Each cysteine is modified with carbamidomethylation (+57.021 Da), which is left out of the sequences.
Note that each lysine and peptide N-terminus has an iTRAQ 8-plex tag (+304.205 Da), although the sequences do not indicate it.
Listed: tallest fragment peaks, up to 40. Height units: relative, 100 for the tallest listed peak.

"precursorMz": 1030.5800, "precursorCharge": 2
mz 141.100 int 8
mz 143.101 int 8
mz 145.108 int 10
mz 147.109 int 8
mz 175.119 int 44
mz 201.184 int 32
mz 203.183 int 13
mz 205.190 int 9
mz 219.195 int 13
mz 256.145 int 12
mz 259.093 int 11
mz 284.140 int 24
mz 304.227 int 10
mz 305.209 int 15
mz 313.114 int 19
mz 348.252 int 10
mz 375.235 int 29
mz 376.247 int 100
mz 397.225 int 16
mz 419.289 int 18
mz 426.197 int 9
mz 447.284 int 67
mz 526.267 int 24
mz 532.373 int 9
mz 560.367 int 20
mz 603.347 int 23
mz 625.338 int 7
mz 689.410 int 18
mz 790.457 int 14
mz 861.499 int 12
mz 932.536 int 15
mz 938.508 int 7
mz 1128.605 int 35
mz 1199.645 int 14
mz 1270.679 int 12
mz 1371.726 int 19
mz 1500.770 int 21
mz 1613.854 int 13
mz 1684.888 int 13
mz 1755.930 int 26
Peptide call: AAIETAAPWLEVESIR
Certainty: strong
Modifications: only the fixed ones
Formula: C86[13C]7H150N23[15N]O28
Mass error: +9.6 ppm
Explained intensity: 75%
Bonds covered: 10 of 15
Protein's organism: Phaeodactylum tricornutum
Observed mass: 2059.145 Da
Residues whose order the peaks leave open: P8-E11, V12-E13, S14-I15
Marked peaks: y1 175.119, int PW-28 256.145, int PW 284.140, a1 348.252, y3 375.235, b1 376.247, int PWL 397.225, a2 419.289, b2 447.284, int PWLE 526.267, a3 532.373, b3 560.367, y5 603.347, int PWLEV 625.338, b4 689.410, b5 790.457, b6 861.499, b7 932.536, y9 1128.605, y10 1199.645, y11 1270.679, y12 1371.726, y13 1500.770, y14 1613.854, y15 1684.888

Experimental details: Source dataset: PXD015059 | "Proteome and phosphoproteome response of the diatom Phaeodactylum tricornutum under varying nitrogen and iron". Sample species: Phaeodactylum tricornutum. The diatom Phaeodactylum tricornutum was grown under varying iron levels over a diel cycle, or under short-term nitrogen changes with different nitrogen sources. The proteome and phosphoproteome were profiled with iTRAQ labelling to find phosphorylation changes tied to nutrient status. The sample: material: cells. The digestion used trypsin. For these measurements the instrument was LTQ Orbitrap Velos.